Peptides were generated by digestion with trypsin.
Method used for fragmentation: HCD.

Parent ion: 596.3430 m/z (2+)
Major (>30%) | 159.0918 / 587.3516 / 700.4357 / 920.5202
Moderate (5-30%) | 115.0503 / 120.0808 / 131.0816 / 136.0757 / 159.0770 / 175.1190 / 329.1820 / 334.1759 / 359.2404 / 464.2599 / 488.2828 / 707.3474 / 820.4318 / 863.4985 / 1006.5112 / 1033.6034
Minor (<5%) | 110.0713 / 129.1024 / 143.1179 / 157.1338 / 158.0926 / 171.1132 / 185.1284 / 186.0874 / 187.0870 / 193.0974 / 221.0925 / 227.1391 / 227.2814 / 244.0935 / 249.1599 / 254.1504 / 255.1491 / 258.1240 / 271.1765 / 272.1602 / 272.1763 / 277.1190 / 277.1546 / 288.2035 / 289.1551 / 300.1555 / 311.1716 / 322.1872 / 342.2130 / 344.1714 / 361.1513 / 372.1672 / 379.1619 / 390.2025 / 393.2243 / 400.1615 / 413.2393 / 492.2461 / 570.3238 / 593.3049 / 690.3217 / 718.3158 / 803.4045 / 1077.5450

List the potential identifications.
{"SAIGYIVEALR": "secure, 99%"}

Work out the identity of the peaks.
175.12 [y1]; 288.20 [y2]; 359.24 [y3]; 488.28 [y4]; 587.35 [y5]; 700.44 [y6]; 863.50 [y7]; 920.52 [y8]; 1033.60 [y9]; 159.08 [b2]; 272.16 [b3]; 329.18 [b4]; 492.25 [b5]; 158.09 [y1-NH3]; 271.18 [y2-NH3]; 342.21 [y3-NH3]; 570.32 [y5-NH3]; 254.15 [b3-H2O]; 311.17 [b4-H2O]; 131.08 [a2]; 143.12 [internal IG-CO]; 157.13 [internal AI-CO]; 171.11 [internal IG]; 185.13 [internal AI]; 193.10 [internal GY-CO]; 221.09 [internal GY]; 249.16 [internal YI-CO]; 277.15 [internal YI]; 300.16 [internal VEA]; 334.18 [internal IGY]; 413.24 [internal IVEA]; 136.08 [imm(Y)]

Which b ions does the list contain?
b2, b3, b4 and b5.